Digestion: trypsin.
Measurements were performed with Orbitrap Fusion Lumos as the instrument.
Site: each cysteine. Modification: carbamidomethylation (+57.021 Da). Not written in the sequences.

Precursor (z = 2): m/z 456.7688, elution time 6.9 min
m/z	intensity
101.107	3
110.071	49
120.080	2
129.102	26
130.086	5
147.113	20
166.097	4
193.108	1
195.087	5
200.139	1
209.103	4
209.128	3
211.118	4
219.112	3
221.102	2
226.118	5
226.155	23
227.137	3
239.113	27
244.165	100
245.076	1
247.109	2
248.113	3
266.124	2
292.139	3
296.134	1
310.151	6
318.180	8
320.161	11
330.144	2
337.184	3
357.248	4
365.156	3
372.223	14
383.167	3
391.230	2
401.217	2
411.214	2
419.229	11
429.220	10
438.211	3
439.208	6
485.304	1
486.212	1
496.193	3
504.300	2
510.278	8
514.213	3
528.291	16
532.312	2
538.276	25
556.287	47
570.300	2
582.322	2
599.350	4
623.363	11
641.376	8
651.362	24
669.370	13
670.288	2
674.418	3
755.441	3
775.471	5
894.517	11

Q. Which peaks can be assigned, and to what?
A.
147.113 y1
244.165 y2
357.248 y3
674.418 y6
775.471 y7
239.113 b2
310.151 b3
556.287 b5
669.370 b6
129.102 y1-18
130.086 y1-17
226.155 y2-18
227.137 y2-17
221.102 b2-18
292.139 b3-18
439.208 b4-18
538.276 b5-18
651.362 b6-18
211.118 a2
528.291 a5
641.376 a6
219.112 int. AF
318.180 int. AFV
320.161 int. TAF
419.229 int. TAFV
101.107 Imm-K
110.071 Imm-H
120.080 Imm-F

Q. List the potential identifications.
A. HTAFVIPK (prob. 99%)

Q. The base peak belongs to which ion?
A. Peak at m/z 244.165, assigned y2: the last 2 residues (PK), charge 1+.

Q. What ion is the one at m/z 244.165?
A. It is y2 at m/z 244.165: the last 2 residues (PK), charge 1+.

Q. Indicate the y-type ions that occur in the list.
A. y1, y2, y3, y6 and y7.